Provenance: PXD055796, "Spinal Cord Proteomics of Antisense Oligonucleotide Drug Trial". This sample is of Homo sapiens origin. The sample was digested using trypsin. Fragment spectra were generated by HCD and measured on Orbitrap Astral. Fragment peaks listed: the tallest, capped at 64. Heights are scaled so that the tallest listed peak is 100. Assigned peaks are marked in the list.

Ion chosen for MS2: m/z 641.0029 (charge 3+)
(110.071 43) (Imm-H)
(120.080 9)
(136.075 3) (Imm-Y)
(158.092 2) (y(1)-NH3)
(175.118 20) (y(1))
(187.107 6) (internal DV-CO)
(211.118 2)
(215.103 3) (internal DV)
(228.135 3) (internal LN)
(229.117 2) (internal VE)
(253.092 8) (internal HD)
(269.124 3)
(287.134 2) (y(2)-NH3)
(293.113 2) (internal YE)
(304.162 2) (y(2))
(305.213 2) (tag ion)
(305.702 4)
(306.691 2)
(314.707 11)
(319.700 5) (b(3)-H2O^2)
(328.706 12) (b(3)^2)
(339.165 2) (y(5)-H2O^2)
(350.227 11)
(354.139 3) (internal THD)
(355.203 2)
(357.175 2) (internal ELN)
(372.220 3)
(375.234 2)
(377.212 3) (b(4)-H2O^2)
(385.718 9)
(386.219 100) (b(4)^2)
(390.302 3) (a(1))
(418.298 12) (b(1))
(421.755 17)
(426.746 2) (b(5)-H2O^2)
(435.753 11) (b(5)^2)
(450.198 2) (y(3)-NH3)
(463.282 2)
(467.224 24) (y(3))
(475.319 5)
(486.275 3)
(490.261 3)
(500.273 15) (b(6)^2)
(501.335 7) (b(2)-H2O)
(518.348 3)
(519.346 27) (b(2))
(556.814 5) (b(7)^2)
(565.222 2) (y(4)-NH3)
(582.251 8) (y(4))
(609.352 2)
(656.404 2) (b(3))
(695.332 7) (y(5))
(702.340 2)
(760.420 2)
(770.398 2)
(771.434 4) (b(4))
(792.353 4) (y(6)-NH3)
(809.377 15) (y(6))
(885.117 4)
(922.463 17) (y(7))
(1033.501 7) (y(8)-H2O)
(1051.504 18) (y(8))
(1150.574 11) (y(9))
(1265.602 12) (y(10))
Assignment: [+304.2071]-LTHDVELNLDYER [confident]
Elemental formula: C78[13C]7H134N20[15N]2O28
Monoisotopic mass: 1919.9913 Da
Error: -2.3 ppm
Explained intensity: 81%
Cleavages seen: 12 of 12
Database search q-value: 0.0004
Protein: Transferrin receptor protein 1 (TFRC, P02786)